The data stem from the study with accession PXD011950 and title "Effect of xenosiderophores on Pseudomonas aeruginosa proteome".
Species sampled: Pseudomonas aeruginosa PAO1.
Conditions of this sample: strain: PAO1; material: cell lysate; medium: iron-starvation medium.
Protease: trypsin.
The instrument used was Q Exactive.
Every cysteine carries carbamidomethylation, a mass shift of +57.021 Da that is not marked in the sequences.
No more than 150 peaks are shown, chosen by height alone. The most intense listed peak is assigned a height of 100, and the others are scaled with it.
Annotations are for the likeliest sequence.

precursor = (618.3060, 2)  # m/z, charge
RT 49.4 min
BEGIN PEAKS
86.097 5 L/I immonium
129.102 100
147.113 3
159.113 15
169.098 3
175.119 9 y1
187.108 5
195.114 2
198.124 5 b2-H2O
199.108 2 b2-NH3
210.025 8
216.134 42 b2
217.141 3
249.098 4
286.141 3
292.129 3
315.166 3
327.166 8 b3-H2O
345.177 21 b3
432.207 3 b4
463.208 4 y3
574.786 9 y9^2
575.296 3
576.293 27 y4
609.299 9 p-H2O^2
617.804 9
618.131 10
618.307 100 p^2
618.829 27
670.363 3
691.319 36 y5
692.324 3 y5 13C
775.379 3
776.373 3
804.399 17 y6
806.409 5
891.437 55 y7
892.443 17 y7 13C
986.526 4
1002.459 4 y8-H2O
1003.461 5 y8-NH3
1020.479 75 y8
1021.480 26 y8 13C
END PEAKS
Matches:
  SKESIDLCQR (99%)
PTMs: only the fixed ones; Precursor mass error: -0.1 ppm; Cleavages seen: 8 of 9; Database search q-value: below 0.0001; From protein: Glutathione peroxidase (PA1287, Q9I457); Location: 37-46; Protein's organism: Pseudomonas aeruginosa